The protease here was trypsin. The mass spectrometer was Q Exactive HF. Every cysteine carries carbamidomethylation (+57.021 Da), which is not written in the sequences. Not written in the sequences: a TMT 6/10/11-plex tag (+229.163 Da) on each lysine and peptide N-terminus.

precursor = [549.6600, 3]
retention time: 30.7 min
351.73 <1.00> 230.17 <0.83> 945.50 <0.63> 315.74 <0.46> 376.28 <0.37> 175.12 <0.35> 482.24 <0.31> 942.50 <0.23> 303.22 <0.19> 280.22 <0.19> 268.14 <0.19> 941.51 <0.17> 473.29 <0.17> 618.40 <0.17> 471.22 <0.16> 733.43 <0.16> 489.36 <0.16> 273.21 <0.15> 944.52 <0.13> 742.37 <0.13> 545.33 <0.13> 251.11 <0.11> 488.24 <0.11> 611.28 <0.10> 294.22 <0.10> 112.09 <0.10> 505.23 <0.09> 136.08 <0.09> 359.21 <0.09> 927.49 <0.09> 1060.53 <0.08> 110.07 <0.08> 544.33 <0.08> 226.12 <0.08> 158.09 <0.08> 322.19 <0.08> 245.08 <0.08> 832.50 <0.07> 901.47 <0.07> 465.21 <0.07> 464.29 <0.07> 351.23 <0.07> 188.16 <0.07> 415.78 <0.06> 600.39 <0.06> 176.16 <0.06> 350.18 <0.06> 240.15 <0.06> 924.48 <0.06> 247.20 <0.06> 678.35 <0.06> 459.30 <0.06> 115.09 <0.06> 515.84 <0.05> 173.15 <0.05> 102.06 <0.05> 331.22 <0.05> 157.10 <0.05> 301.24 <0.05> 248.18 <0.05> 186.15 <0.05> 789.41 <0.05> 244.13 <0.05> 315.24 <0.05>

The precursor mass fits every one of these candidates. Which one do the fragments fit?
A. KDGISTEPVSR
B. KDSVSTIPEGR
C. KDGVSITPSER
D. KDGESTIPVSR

C fits best. Looking at matched b and y ions, we get 5 for A, 5 for B, 8 for C and 5 for D.

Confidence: good
Peak identities: 175.12 is y1, 488.24 is y4, 789.41 is y7, 945.50 is y9, 1060.53 is y10, 294.22 is b1++, 351.73 is b2++, 473.29 is b5++, 158.09 is y1-NH3, 471.22 is y4-NH3, 927.49 is y9-H2O, 464.29 is b5-H2O++, 226.12 is internal GVS-H2O, 244.13 is internal GVS, 102.06 is immonium E, 112.09 is immonium R-NH3, 230.17 is intact tag